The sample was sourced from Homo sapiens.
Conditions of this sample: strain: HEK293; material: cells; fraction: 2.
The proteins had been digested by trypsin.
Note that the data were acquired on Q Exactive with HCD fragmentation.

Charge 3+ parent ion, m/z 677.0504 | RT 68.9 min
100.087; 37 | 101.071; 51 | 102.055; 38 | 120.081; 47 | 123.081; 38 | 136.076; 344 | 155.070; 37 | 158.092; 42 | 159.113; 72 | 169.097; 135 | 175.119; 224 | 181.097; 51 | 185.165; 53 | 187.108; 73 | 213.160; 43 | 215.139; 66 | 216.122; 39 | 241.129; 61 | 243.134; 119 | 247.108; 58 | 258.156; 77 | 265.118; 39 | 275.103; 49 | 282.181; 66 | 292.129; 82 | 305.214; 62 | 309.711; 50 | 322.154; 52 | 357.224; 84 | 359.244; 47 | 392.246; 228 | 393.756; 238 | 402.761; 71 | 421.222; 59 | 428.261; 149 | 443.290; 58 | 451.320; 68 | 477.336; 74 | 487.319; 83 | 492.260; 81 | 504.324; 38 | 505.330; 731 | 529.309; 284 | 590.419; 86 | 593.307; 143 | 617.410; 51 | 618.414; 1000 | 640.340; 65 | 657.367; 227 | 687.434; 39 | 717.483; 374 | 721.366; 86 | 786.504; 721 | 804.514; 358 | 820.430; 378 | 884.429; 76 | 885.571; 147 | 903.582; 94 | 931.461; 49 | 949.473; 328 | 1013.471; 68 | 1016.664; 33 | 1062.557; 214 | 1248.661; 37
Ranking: {"(tmtpro)-SLLVSVLEYQTAVM(ox)R": "very strong, 99%"}
Mods: a TMTpro tag on the N-terminus and oxidation on M14; Formula: C84[13C]7H154N20[15N]2O27S; Monoisotopic mass: 2028.1250 Da; Mass error: +2.2 ppm; From protein: Coatomer subunit beta' (COPB2, P35606); Position in protein: 586-600; Protein's organism: Homo sapiens; Termini: one end was not made by the enzyme
Matched peaks:
618.41: b3
505.33: b2
786.50: b5-H2O
820.43: y7-CH4SO
717.48: b4
804.51: b5
136.08: Y immonium
949.47: y8-CH4SO
529.31: y5-CH4SO
392.25: b1
657.37: y6-CH4SO
175.12: y1
1062.56: y9-CH4SO
428.26: y4-CH4SO
885.57: b6-H2O
593.31: y5
169.10: internal VS-H2O
243.13: internal LE
903.58: b6
590.42: a3
721.37: y6
357.22: y3-CH4SO
487.32: b2-H2O
292.13: internal YQ
492.26: y4
258.16: y2-CH4SO
884.43: y7
477.34: a2
187.11: internal VS
159.11: internal VS-CO
1013.47: y8
215.14: internal LE-CO
305.21: tag ion
421.22: y3
185.17: internal LV-CO
322.15: y2
101.07: Q immonium
213.16: internal LV
158.09: y1-NH3
102.06: E immonium
1248.66: y11-CH4SO
1016.66: b7